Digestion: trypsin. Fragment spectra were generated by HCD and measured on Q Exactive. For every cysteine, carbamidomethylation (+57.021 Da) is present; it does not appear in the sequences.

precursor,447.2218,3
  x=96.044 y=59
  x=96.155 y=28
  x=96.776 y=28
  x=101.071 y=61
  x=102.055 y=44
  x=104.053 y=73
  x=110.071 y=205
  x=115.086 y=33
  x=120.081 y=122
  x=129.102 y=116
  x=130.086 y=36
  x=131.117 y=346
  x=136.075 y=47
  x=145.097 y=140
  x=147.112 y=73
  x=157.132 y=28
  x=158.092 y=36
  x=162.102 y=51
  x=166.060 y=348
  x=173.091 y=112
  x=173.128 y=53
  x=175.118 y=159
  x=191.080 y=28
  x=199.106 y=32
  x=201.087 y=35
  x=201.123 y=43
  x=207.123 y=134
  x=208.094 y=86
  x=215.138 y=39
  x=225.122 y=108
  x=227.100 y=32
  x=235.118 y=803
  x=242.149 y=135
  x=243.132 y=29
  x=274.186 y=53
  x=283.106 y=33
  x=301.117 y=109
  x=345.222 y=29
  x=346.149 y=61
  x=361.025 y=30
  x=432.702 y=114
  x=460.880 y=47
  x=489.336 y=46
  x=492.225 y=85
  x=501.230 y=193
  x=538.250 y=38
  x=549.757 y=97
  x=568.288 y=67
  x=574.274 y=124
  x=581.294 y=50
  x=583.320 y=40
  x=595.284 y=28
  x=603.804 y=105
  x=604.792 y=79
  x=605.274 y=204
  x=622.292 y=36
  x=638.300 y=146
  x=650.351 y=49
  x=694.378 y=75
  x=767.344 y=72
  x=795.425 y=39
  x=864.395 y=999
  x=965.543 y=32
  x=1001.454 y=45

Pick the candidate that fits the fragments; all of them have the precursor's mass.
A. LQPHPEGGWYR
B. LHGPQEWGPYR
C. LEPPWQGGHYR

Answer: A

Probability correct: 99%
Peaks accounted for: y1+ 175.118, y5+ 638.300, y6+ 767.344, y7+ 864.395, y7++ 432.702, y8+ 1001.454, y8++ 501.230, y9++ 549.757, b2+ 242.149, y1-NH3+ 158.092, y8-H2O++ 492.225, y10-NH3++ 605.274, b2-NH3+ 225.122, int. PE-CO 199.106, int. PH-CO 207.123, int. PE 227.100, int. PH 235.118, imm(Q) 101.071, imm(E) 102.055, imm(H) 110.071, imm(Y) 136.075